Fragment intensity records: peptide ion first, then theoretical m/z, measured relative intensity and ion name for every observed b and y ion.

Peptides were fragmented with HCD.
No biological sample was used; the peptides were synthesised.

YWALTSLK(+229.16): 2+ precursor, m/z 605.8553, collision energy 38
350.15 (829) = b2
376.28 (909) = y1
421.19 (420) = b3
489.36 (400) = y2
576.39 (669) = y3
677.44 (999) = y4
790.52 (500) = y5
861.56 (709) = y6

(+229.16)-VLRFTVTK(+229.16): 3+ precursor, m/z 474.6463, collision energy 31
239.17 (60) = y2²⁺
288.70 (20) = y3²⁺
299.72 (460) = b3²⁺
329.24 (140) = b1
373.25 (40) = b4²⁺
376.28 (280) = y1
423.77 (100) = b5²⁺
442.32 (100) = b2
473.31 (60) = b6²⁺
477.32 (999) = y2
523.83 (60) = b7²⁺
547.35 (120) = y7²⁺
576.39 (360) = y3
677.44 (220) = y4
824.51 (220) = y5

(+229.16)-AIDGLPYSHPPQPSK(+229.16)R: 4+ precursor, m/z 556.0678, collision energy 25
508.28 (833) = y11³⁺
519.82 (999) = y7²⁺
529.32 (83) = b3
586.34 (333) = b4
588.35 (166) = y8²⁺
592.32 (166) = b9²⁺
631.86 (250) = y9²⁺
699.42 (666) = b5
713.39 (166) = y10²⁺
761.92 (416) = y11²⁺
1046.57 (83) = b8

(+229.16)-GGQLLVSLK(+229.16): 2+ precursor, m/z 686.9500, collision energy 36
287.19 (140) = b1
344.21 (120) = b2
376.28 (579) = y1
472.27 (549) = b3
489.36 (290) = y2
576.39 (889) = y3
585.36 (669) = b4
675.46 (649) = y4
698.44 (999) = b5
788.54 (410) = y5
797.51 (729) = b6
884.54 (350) = b7
901.63 (200) = y6
997.62 (140) = b8
1029.69 (30) = y7
1086.71 (70) = y8